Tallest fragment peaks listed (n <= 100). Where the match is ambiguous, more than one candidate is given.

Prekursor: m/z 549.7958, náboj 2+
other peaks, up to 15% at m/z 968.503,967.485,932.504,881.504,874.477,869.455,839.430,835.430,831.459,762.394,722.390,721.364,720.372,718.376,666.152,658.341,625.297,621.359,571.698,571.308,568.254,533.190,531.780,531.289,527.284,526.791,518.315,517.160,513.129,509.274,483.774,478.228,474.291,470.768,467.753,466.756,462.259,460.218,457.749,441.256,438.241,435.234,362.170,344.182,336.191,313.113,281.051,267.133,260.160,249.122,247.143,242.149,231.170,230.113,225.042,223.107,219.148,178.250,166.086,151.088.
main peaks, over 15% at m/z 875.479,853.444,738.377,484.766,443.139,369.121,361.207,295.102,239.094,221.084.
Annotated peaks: 260.160 y2; 361.207 y3; 474.291 y4; 621.359 y5; 478.228 b4; 625.297 b5; 738.377 b6; 839.430 b7; 967.485 b8; 242.149 y2-H2O; 344.182 y3-NH3; 460.218 b4-H2O; 720.372 b6-H2O
Putative peptide: VYSQFITQL
Est. probability: 0.99
Modifications: none | Molecular formula: C52H79N11O15 | Precursor mass error: +1.2 ppm | Bonds covered: 5 of 8 | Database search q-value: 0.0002 | Species: Homo sapiens | Neutral mass: 1097.577 Da

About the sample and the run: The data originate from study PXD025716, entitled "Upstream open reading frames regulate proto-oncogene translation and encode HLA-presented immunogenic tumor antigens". Material from Homo sapiens was analysed. Sample details: material: CD34-enriched hematopoietic progenitor cells from mobilized blood; clinical group: benign (no hematological malignancy); extract: HLA class I peptides (W6/32 immunoaffinity); method: nano-LC-MS/MS, Orbitrap Fusion Lumos, CID, positive. No protease digestion was performed before the peptides were measured. Acquired with CID fragmentation.